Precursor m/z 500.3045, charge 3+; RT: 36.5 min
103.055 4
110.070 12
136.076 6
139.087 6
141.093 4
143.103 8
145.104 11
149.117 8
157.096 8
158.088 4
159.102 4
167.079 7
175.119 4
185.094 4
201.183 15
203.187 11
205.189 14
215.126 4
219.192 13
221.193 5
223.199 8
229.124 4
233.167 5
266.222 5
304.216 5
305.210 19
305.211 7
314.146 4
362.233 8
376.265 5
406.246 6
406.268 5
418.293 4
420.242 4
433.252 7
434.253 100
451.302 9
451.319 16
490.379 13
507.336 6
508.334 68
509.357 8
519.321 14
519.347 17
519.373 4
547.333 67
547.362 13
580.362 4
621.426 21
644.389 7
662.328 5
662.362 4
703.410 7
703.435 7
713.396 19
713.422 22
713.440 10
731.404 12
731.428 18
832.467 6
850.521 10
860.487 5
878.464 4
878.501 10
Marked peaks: 451.319: y1 +K(itraq8), 508.334: y2 +G, 621.426: y3 +L, 434.253: b1 +(itraq8)-E, 547.333: b2 +L, 644.389: b3 +P, 731.428: b4 +S, 878.501: b5 +F, 713.422: b4-H2O, 860.487: b5-H2O, 406.268: a1, 519.347: a2, 305.211: cleaved tag
Peptide call: (itraq8)-ELPSFLGK(itraq8) (high, 99%)
Modified residues: an iTRAQ 8-plex tag on the N-terminus and an iTRAQ 8-plex tag on K8
Molecular formula: C56[13C]14H115N15[15N]2O18
Calculated mass: 1497.9016 Da
Share of listed intensity explained: 48%
Cleavages seen: 7 of 7
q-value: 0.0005
From protein: Protein S100 (S100A4, A0ABI7WR36)

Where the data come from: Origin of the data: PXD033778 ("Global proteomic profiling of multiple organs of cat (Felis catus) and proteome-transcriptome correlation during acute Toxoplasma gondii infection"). Organism(s): Felis catus. Enzyme used for proteolysis: trypsin. Acquisition instrument: TripleTOF 5600.